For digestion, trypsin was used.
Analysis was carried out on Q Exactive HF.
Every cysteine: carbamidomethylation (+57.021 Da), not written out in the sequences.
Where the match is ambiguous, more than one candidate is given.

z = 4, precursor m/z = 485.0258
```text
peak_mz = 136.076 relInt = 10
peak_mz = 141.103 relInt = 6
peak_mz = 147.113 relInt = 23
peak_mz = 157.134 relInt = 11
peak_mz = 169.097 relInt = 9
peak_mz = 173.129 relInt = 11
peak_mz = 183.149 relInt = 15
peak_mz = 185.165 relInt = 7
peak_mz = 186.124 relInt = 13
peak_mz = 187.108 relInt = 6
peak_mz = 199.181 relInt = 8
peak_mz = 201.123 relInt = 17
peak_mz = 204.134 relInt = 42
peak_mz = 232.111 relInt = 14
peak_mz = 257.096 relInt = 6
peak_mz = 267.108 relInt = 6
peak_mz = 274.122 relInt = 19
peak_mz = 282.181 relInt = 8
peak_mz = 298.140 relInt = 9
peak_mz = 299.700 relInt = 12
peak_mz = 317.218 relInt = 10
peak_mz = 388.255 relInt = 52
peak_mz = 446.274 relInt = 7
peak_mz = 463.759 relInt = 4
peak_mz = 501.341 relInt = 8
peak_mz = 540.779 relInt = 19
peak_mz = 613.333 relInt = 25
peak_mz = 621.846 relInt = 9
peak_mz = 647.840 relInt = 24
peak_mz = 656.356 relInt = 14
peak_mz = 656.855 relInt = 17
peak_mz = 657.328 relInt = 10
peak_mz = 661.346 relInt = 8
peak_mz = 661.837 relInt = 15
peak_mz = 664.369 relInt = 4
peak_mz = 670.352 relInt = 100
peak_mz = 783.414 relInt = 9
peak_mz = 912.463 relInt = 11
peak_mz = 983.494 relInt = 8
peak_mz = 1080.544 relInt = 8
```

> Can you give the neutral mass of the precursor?
Neutral mass = 4 × (m/z − 1.00728) = 1936.074 Da.

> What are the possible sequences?
1) ERIEEIRLEGNPIALGK	high

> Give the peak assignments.
147.113 -> y1, 186.124 -> y2-H2O, 187.108 -> y2-NH3, 204.134 -> y2, 282.181 -> int PIA, 299.700 -> y6++, 317.218 -> y3, 388.255 -> y4, 463.759 -> b7++, 501.341 -> y5, 613.333 -> b10++, 661.346 -> b11-H2O++, 661.837 -> b11-NH3++, 670.352 -> b11++